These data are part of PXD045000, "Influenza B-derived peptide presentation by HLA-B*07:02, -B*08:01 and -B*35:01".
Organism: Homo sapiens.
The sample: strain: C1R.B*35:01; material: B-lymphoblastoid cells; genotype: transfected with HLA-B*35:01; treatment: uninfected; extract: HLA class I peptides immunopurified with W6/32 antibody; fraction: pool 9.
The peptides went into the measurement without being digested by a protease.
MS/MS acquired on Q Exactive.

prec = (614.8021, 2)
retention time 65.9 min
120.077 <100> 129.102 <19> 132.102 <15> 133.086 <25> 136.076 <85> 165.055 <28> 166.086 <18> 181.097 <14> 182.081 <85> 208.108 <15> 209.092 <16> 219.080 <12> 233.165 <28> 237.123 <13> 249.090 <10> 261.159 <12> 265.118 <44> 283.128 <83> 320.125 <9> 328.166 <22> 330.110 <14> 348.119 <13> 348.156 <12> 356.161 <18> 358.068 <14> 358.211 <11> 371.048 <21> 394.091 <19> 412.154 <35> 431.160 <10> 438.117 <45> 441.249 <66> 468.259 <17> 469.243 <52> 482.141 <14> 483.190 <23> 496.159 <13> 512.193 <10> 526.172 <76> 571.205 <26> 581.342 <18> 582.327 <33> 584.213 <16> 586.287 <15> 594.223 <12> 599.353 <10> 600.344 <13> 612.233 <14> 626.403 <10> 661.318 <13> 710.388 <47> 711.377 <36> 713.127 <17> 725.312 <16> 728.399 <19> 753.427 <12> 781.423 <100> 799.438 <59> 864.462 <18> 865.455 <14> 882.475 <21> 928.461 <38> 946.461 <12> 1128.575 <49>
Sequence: QPFLIEAM[Oxidation]TY
Conf.: 0.99
Modifications: oxidation on M8
Elemental formula: C57H85N11O17S
Calculated monoisotopic mass: 1227.5846 Da
Bond coverage: 5 of 9
Protein: 2-oxoisovalerate dehydrogenase subunit alpha, mitochondrial (BCKDHA, P12694)
Position in protein: 322-331
Protein's organism: Homo sapiens
Neutral mass: 1227.590 Da
Order not shown by the fragments: Q1-I5
Fragment annotation: 182.081: y1+; 283.128: y2+; 599.353: b5+; 728.399: b6+; 799.438: b7+; 946.461: b8+; 265.118: y2-H2O+; 412.154: y3-H2O+; 483.190: y4-H2O+; 612.233: y5-H2O+; 725.312: y6-H2O+; 208.108: b2-H2O+; 209.092: b2-NH3+; 356.161: b3-NH3+; 468.259: b4-H2O+; 469.243: b4-NH3+; 581.342: b5-H2O+; 582.327: b5-NH3+; 710.388: b6-H2O+; 711.377: b6-NH3+; 781.423: b7-H2O+; 882.475: b8-CH4SO+; 928.461: b8-H2O+; 219.080: int AM[Oxidation]; 233.165: int FL-CO; 249.090: int M[Oxidation]T; 261.159: int FL; 320.125: int AM[Oxidation]T; 330.110: int EAM[Oxidation]-H2O; 348.119: int EAM[Oxidation]; 358.211: int PFL; 136.076: Y immonium